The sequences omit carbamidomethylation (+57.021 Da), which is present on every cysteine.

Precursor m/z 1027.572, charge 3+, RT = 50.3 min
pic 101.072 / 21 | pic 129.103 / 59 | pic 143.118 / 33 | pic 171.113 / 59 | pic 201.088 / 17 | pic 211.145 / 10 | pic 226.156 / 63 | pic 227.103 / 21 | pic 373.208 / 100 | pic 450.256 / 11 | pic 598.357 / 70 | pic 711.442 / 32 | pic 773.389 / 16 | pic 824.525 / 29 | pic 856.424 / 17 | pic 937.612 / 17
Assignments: 373.21 (y3+ +PEK), 598.36 (y5+ +PK), 711.44 (y6+ +L), 824.53 (y7+ +I), 937.61 (y8+ +L), 171.11 (b2+ +VA), 129.10 (y1-H2O+), 143.12 (a2+), 201.09 (internal-AE), 211.15 (internal-LP), 226.16 (internal-PK), 227.10 (internal-PE), 101.07 (Imm-Q)
Leading candidate: VAEGTQVIELPFKGDDITMVLILPKPEK, 0.60
Observed mass: 3079.694 Da

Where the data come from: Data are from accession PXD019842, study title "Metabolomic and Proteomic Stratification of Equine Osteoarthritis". In terms of species, the sample is from Equus caballus. Experimental condition: material: synovial fluid; extract: native (no depletion). The digestion used trypsin. Spectra were acquired on Q Exactive.